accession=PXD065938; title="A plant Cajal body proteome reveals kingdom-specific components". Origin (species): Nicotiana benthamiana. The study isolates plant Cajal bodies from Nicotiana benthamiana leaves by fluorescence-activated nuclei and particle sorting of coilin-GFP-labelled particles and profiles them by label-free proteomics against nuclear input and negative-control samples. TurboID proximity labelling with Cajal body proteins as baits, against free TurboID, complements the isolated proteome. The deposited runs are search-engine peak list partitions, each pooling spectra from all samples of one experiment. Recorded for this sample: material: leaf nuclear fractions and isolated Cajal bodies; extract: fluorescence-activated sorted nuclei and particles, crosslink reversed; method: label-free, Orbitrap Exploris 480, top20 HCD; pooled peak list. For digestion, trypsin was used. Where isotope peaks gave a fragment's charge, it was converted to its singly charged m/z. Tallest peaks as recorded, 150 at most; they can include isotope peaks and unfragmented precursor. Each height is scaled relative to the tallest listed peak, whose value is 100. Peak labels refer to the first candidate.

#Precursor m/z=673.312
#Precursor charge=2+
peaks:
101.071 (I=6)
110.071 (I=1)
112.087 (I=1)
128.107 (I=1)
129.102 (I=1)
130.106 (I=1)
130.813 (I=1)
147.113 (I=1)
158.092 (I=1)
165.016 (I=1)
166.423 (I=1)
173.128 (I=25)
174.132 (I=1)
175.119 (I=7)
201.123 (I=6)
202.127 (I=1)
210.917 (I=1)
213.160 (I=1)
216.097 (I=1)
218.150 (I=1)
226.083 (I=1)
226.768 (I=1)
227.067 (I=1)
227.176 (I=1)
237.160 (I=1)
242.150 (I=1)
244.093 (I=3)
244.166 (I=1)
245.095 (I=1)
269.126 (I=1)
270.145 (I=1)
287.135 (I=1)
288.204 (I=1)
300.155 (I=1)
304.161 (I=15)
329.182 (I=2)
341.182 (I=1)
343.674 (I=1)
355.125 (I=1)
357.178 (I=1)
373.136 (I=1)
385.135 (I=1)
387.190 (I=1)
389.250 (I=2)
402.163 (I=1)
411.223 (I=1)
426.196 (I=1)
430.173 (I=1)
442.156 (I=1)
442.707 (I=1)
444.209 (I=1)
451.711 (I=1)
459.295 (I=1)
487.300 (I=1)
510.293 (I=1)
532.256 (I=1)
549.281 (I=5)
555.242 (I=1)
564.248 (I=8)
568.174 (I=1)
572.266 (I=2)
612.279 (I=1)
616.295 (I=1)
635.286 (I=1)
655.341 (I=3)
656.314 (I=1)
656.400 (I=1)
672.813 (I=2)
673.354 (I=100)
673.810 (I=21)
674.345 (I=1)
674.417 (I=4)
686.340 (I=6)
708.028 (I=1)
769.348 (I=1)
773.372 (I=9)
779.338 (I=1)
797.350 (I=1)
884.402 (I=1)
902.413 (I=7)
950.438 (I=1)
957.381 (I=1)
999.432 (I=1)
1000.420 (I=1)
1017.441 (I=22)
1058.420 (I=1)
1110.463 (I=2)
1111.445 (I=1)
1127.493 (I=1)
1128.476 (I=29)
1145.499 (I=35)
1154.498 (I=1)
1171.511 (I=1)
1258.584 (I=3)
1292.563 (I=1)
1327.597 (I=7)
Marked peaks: 175.12 y1, 288.20 y2, 389.25 y3, 549.28 y4, 686.34 y5, 343.67 y5++, 773.37 y6, 387.19 y6++, 902.41 y7, 451.71 y7++, 1017.44 y8, 1145.50 y9, 1258.58 y10, 201.12 b2, 329.18 b3, 444.21 b4, 797.35 b7, 957.38 b8, 1058.42 b9, 1171.51 b10, 158.09 y1-NH3, 532.26 y4-NH3, 884.40 y7-H2O, 442.71 y7-H2O++, 999.43 y8-H2O, 1000.42 y8-NH3, 1127.49 y9-H2O, 1128.48 y9-NH3, 564.25 y9-H2O++, 426.20 b4-H2O, 555.24 b5-H2O, 779.34 b7-H2O, 173.13 a2, 769.35 a7, 216.10 int(QD-CO), 242.15 int(IQ), 244.09 int(QD), 355.13 int(QDE-H2O), 357.18 int(IQD), 373.14 int(QDE), 101.07 imm(Q), 110.07 imm(H), 112.09 imm(R-NH3), 174.13 a2 isotope, 202.13 b2 isotope, 245.10 int(QD) isotope
Best hit: SIQDESHC(cam)TIR
Assignment confidence: 0.99
PTMs: carbamidomethylation on C8; Formula: C53H88N18O21S; Theoretical neutral mass: 1344.6092 Da; Explained intensity: 53%; Cleavages seen: 10 of 10; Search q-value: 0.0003; Neutral mass: 1344.609 Da; Residues whose order the peaks leave open: none